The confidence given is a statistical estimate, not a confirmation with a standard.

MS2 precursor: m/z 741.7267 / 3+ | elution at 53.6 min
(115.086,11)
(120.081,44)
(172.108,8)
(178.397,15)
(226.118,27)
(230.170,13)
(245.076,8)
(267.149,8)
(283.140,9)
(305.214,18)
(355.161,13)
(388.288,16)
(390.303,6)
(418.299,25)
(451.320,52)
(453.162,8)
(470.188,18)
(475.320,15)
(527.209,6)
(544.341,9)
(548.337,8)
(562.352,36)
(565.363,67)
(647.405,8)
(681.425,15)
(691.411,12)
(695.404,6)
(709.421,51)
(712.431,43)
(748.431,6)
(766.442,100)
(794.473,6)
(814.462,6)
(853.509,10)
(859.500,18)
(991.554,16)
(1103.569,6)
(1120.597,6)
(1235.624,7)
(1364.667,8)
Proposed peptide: (+304.21)-IGSFGPQEDEFFNK(+304.21) [99%]
Elemental formula: C90[13C]14H153N19[15N]4O30
Bond coverage: 12 of 13
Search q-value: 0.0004
Source protein: Acetyl-CoA carboxylase (ACC1, Q00955)
Position in protein: 1593-1606
Protein's organism: Saccharomyces cerevisiae
Observed mass: 2222.158 Da
Order not fixed by the main ion series: P6-Q7
Ions assigned: 766.442 b5; 565.363 y2; 451.320 y1; 709.421 b4; 120.081 immonium F; 712.431 y3; 562.352 b3; 226.118 int PQ; 418.299 b1; 305.214 tag ion; 470.188 int PQED; 859.500 y4; 991.554 b7; 475.320 b2; 681.425 a4; 355.161 int PQE; 691.411 b4-H2O; 544.341 b3-H2O; 283.140 int GPQ; 548.337 y2-NH3; 1364.667 b10; 245.076 int ED; 1235.624 b9; 748.431 b5-H2O; 390.303 a1; 1120.597 b8; 1103.569 y6; 695.404 y3-NH3

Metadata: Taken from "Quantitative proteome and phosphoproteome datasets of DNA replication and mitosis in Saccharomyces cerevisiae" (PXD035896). The sample derives from Saccharomyces cerevisiae. Recorded for this sample: strain: W303; material: cells; genotype: wild type; medium: YEPD (yeast extract, peptone, glucose); method: TMT isobaric labelling. The digesting enzyme was trypsin. Which fragmentation method? HCD.